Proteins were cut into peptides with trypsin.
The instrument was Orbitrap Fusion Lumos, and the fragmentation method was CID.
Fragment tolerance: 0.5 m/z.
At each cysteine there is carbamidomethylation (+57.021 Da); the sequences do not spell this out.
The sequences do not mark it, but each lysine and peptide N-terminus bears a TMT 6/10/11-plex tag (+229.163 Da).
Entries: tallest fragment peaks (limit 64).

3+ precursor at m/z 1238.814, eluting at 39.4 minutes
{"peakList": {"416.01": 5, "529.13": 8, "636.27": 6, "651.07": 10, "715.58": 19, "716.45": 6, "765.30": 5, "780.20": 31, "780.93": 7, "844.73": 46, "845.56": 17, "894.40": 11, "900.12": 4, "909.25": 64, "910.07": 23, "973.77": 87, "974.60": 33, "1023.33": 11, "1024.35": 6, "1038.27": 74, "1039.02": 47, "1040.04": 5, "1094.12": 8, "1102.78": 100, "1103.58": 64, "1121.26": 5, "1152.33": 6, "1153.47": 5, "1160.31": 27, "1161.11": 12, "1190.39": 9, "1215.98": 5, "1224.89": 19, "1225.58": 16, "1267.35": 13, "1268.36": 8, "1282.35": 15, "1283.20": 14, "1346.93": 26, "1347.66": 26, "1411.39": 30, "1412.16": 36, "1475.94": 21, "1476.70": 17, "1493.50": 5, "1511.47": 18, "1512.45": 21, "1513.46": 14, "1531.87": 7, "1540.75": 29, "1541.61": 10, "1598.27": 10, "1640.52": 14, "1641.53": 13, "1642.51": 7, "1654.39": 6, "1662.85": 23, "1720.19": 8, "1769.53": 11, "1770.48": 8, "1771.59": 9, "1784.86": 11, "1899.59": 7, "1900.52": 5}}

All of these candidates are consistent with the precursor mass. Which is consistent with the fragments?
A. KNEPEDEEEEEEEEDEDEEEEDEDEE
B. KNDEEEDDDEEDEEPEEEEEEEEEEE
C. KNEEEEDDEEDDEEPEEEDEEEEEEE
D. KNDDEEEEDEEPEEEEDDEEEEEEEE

Which one? A, KNEPEDEEEEEEEEDEDEEEEDEDEE. Matching the b and y ions to the spectrum gives 25 for A, 1 for B, 1 for C and 2 for D.

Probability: 0.99
Interpreted peaks:
416.01  b3++
529.13  b5++
636.27  y5
651.07  b7++
715.58  b8++
765.30  y6
780.20  b9++
844.73  b10++
894.40  y7
909.25  b11++
973.77  b12++
1023.33  y8
1024.35  y8 iso1
1038.27  b13++
1102.78  b14++
1152.33  y9
1153.47  y9 iso1
1160.31  b15++
1224.89  b16++
1267.35  y10
1268.36  y10 iso1
1282.35  b17++
1346.93  b18++
1411.39  b19++
1475.94  b20++
1493.50  y12-H2O
1511.47  y12
1640.52  y13
1641.53  y13 iso1
1769.53  y14
1770.48  y14 iso1